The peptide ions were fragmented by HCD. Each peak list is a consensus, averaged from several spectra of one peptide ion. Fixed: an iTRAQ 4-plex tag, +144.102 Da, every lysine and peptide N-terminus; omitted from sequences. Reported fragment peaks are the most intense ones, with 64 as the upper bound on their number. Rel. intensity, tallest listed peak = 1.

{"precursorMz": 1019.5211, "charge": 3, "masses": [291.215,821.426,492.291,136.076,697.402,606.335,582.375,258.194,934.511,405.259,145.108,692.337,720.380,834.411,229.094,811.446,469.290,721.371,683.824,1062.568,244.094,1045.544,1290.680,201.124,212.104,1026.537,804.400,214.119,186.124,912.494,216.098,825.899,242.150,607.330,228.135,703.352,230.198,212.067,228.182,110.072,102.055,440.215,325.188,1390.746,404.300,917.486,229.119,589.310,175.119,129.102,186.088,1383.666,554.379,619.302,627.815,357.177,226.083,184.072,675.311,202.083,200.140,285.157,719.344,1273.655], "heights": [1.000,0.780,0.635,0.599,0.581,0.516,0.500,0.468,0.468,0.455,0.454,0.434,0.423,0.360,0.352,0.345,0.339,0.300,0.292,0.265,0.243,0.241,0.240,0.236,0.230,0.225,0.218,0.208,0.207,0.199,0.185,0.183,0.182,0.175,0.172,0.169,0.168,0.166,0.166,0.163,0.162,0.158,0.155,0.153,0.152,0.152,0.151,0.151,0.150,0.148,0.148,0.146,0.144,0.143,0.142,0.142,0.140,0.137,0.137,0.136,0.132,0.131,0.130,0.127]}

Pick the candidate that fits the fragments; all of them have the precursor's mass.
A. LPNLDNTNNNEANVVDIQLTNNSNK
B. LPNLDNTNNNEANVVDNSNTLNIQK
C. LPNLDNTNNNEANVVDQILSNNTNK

The peptide is LPNLDNTNNNEANVVDIQLTNNSNK (A).

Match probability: 99%
Marked peaks:
  102.055 E immonium
  145.108 tag ion
  184.072 internal NS-H2O
  186.088 internal AN
  186.124 internal NV-CO
  200.140 internal NL-CO
  201.124 internal LD-CO
  202.083 internal NS
  212.104 internal PN
  214.119 internal NV
  216.098 internal NT
  226.083 internal NE-H2O
  228.135 internal NL
  229.094 internal NN
  229.119 internal LD
  230.198 a1
  242.150 internal IQ
  244.094 internal NE
  258.194 b1
  285.157 internal ANV
  291.215 y1
  325.188 internal PNL
  357.177 internal DIQ
  405.259 y2
  440.215 internal PNLD
  469.290 b3
  492.291 y3
  554.379 a4
  582.375 b4
  589.310 y4-NH3
  606.335 y4
  607.330 y4 isotope
  697.402 b5
  703.352 y5-NH3
  720.380 y5
  721.371 y5 isotope
  804.400 y6-NH3
  811.446 b6
  821.426 y6
  912.494 b7
  917.486 y7-NH3
  934.511 y7
  1026.537 b8
  1045.544 y8-NH3
  1062.568 y8
  1273.655 y10-NH3
  1290.680 y10
  1383.666 b11